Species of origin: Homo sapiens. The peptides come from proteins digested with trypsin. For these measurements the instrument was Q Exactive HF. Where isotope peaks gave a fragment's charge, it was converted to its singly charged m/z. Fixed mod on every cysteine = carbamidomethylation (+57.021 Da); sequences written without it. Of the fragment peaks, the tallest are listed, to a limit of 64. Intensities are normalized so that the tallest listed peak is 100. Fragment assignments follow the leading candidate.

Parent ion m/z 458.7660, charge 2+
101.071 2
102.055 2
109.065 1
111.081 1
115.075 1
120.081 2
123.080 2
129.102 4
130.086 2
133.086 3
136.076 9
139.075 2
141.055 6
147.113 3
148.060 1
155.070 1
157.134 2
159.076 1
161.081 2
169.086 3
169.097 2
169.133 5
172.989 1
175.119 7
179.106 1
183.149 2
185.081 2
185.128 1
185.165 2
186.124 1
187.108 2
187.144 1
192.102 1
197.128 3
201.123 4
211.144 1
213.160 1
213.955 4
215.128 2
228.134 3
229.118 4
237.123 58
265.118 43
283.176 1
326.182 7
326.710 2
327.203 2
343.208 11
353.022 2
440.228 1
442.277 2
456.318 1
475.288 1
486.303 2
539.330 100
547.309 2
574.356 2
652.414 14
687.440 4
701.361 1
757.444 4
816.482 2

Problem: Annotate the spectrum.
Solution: y1+ +R 175.119 | y3+ +PA 343.208 | y4+ +V 442.277 | y5+ +P 539.330 | y6+ +I 652.414 | y6++ 326.710 | b2+ +TY 265.118 | y3-NH3+ 326.182 | a2+ 237.123 | internal PA 169.097 | internal PV-CO 169.133 | internal IP-CO 183.149 | internal PV 197.128 | internal IP 211.144 | Imm-Y 136.076

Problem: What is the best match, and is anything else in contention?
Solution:
* TYIPVPAR, very high, 98%

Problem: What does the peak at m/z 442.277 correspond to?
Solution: The peak at m/z 442.277 comes from y4+, that is, the last 4 residues (VPAR), charge 1+.

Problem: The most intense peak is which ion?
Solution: Ion: y5+. m/z: 539.330. Corresponds to the last 5 residues (PVPAR), charge 1+.

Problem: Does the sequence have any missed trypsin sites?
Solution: Missed cleavages: none.